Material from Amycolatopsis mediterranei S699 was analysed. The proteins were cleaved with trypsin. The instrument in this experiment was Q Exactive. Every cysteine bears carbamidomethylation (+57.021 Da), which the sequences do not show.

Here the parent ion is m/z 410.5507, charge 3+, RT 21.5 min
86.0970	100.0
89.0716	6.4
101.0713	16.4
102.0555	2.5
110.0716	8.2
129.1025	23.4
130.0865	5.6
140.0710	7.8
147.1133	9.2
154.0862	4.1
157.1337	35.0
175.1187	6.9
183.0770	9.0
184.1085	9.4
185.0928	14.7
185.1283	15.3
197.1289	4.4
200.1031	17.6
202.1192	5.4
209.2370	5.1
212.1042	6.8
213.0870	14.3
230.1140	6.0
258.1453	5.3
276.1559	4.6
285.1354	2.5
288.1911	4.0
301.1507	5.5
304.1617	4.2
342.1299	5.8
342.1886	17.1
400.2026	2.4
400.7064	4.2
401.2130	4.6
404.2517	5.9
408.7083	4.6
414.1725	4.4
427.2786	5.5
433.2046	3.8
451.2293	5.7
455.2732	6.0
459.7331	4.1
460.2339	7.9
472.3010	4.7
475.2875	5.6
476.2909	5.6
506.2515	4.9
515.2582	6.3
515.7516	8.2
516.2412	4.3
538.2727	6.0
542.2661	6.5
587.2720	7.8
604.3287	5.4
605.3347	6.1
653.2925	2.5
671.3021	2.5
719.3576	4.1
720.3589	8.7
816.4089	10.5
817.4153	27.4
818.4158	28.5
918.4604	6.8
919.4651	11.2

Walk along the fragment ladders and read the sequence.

Precursor neutral mass is 1228.630 Da (m/z 410.5507, charge state 3+).

y series (read from the C-terminus; start 19.018, water plus a proton):
y1 147.1133: +128.0955 = K
y2 276.1559: +129.0426 = E
y3 404.2517: +128.0958 = K
y4 475.2875: +71.0358 = A
y5 604.3287: +129.0412 = E
y6 719.3576: +115.0289 = D
y7 816.4089: +97.0513 = P
Step from the last y ion to MH+: 413.23 = an unassigned stretch

Reading, N- to C-terminus: [gap 413.23]PDEAKEK (unresolved stretches are given as masses).

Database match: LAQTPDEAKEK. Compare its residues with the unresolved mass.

LAQT weighs 413.227, for the gap of 413.23.
Calculated mass 1228.630 Da; observed 1228.630 Da.

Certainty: high, 99%
Ion assignments: 86.10 imm. L/I | 101.07 imm. Q | 102.06 imm. E | 129.10 y(1)-H2O | 130.09 y(1)-NH3 | 147.11 y(1) | 157.13 a(2) | 185.13 b(2) | 258.15 y(2)-H2O | 276.16 y(2) | 301.15 int AQT | 342.13 int PDE | 404.25 y(3) | 408.71 y(7)^2 | 475.29 y(4) | 542.27 b(10)^2 | 604.33 y(5) | 719.36 y(6) | 816.41 y(7)